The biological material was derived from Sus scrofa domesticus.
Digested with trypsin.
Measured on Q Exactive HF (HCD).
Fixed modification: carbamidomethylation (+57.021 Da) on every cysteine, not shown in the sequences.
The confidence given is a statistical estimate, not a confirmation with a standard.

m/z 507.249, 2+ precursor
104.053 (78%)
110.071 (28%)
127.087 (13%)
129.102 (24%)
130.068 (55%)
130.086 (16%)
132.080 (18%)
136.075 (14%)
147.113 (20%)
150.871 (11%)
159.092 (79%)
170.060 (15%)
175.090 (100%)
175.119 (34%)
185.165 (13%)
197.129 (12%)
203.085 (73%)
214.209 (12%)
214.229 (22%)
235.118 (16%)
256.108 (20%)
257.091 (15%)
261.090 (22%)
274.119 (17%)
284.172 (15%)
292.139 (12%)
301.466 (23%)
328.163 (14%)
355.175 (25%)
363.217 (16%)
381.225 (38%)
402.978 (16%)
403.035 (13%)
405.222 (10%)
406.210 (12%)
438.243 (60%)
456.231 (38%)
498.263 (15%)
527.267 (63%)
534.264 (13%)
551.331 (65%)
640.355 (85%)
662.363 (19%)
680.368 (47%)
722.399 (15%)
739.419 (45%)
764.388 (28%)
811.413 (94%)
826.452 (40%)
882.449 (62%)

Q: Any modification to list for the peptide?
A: None to report.

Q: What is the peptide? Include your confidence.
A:
- MAMELGPHK - firm, 99%

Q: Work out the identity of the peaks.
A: 104.053 imm M, 110.071 imm H, 129.102 y1-H2O, 130.086 y1-NH3, 147.113 y1, 175.090 a2, 203.085 b2, 235.118 int. PH, 261.090 int. ME, 284.172 y2, 292.139 int. GPH, 363.217 y3-H2O, 381.225 y3, 405.222 int. LGPH, 406.210 y7^2, 438.243 y4, 551.331 y5, 662.363 y6-H2O, 680.368 y6, 811.413 y7, 882.449 y8

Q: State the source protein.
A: Carbonyl reductase [NADPH] 2 (CBR2, Q29529), residues 163 to 171; number of other genes with the same peptide: 1.

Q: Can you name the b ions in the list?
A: b2.